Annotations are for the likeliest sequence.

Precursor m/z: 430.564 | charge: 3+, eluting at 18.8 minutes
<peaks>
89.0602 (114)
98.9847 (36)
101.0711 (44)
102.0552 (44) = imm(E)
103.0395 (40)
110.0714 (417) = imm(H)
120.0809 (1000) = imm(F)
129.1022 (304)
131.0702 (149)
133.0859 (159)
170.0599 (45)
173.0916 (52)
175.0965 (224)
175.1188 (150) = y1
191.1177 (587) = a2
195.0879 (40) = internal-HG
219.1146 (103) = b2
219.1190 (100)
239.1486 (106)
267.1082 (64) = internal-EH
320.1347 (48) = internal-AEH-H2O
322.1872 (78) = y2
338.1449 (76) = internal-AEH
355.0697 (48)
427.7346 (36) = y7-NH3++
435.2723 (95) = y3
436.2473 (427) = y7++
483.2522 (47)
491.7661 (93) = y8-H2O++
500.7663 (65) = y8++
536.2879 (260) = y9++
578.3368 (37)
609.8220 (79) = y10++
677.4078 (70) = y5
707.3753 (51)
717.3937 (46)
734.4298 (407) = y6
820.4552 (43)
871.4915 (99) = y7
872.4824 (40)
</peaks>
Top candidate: AFAEHGNKLFR
ID confidence: near certain, 99%
Alternative assignments: n/a
Mods: none
Intensity explained: 72%
Bond coverage: 9 of 10
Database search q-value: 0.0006
Source protein: short-chain-enoyl-CoA hydratase (crt, E6MHW1)
Position in protein: 78-88
Observed mass: 1288.670 Da
Stretches of unproven order: N7-K8

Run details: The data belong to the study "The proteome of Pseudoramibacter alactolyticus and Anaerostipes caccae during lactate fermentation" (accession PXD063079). The study's record names Anaerostipes caccae and Pseudoramibacter alactolyticus. Recorded for this sample: material: cells; time: mid-exponential phase. Peptides were generated by digestion with trypsin. The measurements used Q Exactive as the mass spectrometer and HCD for fragmentation.